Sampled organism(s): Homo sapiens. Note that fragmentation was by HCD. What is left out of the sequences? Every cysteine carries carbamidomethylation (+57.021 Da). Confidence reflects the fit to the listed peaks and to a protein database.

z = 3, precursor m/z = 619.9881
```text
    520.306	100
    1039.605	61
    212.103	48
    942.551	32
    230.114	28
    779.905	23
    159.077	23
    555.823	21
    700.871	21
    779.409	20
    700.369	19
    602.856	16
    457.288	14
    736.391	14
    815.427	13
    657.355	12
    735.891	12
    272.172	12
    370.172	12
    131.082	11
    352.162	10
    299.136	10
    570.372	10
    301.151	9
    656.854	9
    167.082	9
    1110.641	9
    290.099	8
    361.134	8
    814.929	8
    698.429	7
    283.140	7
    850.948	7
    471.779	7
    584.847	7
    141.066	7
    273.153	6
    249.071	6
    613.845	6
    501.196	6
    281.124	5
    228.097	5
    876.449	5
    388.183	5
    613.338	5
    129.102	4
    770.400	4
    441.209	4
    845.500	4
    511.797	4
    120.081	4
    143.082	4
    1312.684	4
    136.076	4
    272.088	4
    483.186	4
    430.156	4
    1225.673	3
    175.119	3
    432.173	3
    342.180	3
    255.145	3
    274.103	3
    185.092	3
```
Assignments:
175.119  y1
272.172  y2
457.288  y4
570.372  y5
698.429  y6
845.500  y7
942.551  y8
471.779  y8++
1039.605  y9
520.306  y9++
1110.641  y10
555.823  y10++
1225.673  y11
613.338  y11++
656.854  y12++
700.369  y13++
735.891  y14++
779.409  y15++
814.929  y16++
159.077  b2
230.114  b3
301.151  b4
388.183  b5
255.145  y2-NH3
511.797  y9-NH3++
770.400  y15-H2O++
141.066  b2-H2O
212.103  b3-H2O
283.140  b4-H2O
370.172  b5-H2O
441.209  b6-H2O
131.082  a2
143.082  int AA
272.088  int SSD-H2O
274.103  int SDA
290.099  int SSD
342.180  int PPF
361.134  int ASSD
120.081  F immonium
657.355  y12++ isotope
700.871  y13++ isotope
736.391  y14++ isotope
779.905  y15++ isotope
815.427  y16++ isotope
Top candidate: ASAASASSDAPPFQLGKPR (0.99)
Molecular formula: C80H128N24O27
Monoisotopic mass: 1856.9381 Da
Mass error: +2.4 ppm
Explained intensity: 84%
Backbone bonds with an ion: 16 of 18
Species: Homo sapiens
Measured neutral mass: 1856.942 Da
Order not fixed by the main ion series: A1-S2, G16-K17